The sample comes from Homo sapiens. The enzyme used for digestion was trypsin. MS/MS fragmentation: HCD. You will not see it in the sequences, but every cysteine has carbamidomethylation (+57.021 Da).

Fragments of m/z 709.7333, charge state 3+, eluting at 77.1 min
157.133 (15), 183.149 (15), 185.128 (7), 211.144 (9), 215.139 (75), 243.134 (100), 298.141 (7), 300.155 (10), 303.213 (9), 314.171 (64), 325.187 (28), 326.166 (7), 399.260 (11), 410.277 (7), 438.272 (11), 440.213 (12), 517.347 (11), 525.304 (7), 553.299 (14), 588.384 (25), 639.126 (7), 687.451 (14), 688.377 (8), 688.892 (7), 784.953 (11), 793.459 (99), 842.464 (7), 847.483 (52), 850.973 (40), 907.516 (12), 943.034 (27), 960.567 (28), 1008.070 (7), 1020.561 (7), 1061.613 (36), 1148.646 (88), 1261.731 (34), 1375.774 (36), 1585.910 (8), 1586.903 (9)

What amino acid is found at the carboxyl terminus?
Lysine, symbol K.

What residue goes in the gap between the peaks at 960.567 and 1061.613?
Observed difference: 101.046. Matching residue: threonine (T). Residue mass: 101.048.

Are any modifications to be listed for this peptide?
Nope.

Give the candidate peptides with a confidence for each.
LEAIDPLNLSTICVATIRK [99%]

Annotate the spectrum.
int(AI-CO) (157.133); int(PL-CO) (183.149); int(AI) (185.128); int(PL) (211.144); a2 (215.139); b2 (243.134); int(AID) (300.155); y2 (303.213); b3 (314.171); int(PLN) (325.187); int(PLNL) (438.272); int(DPLN) (440.213); y4 (517.347); int(PLNLS) (525.304); y5 (588.384); y6 (687.451); y14-NH3 2+ (784.953); y14 2+ (793.459); y15-NH3 2+ (842.464); y7 (847.483); y15 2+ (850.973); y16 2+ (907.516); y17 2+ (943.034); y8 (960.567); y9 (1061.613); y10 (1148.646); y11 (1261.731); y12 (1375.774); y14 (1585.910); y14 13C (1586.903)

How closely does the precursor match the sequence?
The m/z should be 709.7329 in theory, so the error is +0.5 ppm.

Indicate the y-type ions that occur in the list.
y2, y4, y5, y6, y7, y8, y9, y10, y11, y12, y14, y15, y16 and y17.